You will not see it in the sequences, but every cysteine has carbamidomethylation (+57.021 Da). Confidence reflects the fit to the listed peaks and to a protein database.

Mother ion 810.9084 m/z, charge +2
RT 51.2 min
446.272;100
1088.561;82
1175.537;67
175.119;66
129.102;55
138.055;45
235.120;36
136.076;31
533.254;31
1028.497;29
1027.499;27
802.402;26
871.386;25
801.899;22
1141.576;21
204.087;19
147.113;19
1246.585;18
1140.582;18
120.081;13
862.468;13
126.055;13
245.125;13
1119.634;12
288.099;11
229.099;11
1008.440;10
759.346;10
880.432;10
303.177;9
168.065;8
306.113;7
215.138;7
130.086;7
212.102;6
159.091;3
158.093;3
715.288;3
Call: SSMARPESLTDALSR
Assignment confidence: 0.90
Monoisotopic mass: 1619.7937 Da; Bonds covered: 6 of 14; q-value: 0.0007; From protein: PRA1 family protein B1 (PRA1B1, Q9LYN0); Position in protein: 54-68; Organism: Arabidopsis thaliana
Peak identities: y1-NH3+ 158.093, y1+ 175.119, int. LT 215.138, y2-NH3+ 245.125, b3-H2O+ 288.099, b3+ 306.113, y4+ 446.272, b5+ 533.254, b7+ 759.346, p-H2O++ 801.899, p-NH3++ 802.402, y8+ 862.468, y10+ 1088.561, b11+ 1175.537, b12+ 1246.585

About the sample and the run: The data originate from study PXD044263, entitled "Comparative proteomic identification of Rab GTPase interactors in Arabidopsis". Organism of origin: Arabidopsis thaliana. The peptides come from proteins digested with trypsin. Source instrument: Q Exactive.